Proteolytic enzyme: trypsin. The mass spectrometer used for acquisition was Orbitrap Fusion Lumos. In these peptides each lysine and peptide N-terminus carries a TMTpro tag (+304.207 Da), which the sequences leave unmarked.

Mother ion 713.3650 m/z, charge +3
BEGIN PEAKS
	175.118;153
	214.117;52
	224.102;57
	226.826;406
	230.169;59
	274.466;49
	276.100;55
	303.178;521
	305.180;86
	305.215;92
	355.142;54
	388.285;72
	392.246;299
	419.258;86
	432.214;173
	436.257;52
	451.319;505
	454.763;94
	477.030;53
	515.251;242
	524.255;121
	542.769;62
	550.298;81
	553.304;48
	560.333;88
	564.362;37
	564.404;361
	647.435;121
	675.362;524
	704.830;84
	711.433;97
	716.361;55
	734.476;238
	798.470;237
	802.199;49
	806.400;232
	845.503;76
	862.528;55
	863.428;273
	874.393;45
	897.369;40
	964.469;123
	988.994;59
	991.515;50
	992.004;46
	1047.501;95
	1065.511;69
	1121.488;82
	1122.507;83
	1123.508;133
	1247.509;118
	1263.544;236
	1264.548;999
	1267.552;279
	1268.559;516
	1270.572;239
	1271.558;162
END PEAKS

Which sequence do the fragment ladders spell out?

Precursor m/z 713.3650, charge 3+, neutral mass 2137.073 Da.

y series, reading in from the C-terminus, initial value water plus a proton (19.018):
y1 451.319: +432.301 = K(+304.21)
y2 564.404: +113.085 = L/I
y3 711.433: +147.029 = M(+15.99)
y4 798.470: +87.037 = S
Taking the last y ion from MH+ leaves 1339.61 = an open gap

From the N-terminus, the b series, with one proton (1.007) as its origin:
b1 392.246: +391.239 = S with the terminal +304.21
b3 560.333: +168.087 = possibly A + P
b4 675.362: +115.029 = D
b5 806.400: +131.038 = M
b6 863.428: +57.028 = G
b7 964.469: +101.041 = T
b8 1065.511: +101.042 = T

Given the precursor mass, the b ion at 1065.511 and the y ion at 798.470 break bonds that are 275.11 apart: possibly M(+15.99) + Q

Reading, N- to C-terminus: S<gap 168.087>DMGTT<gap 275.11>SM[Oxidation]LK (unresolved stretches are given as masses). Each L may be isoleucine.

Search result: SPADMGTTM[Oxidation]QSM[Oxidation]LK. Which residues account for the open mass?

The gap of 168.087 is PA, calculated 168.090.
The gap of 275.11 is M[Oxidation]Q, calculated 275.094.
Total: 2137.071 Da calculated, 2137.073 Da from the precursor.

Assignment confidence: 99%
Peak assignments:
305.215 intact tag
392.246 b1
451.319 y1
454.763 y5-H2O++
560.333 b3
564.404 y2
647.435 y3-CH4SO
675.362 b4
711.433 y3
734.476 y4-CH4SO
798.470 y4
806.400 b5
862.528 y5-CH4SO
863.428 b6
964.469 b7
1047.501 b8-H2O
1065.511 b8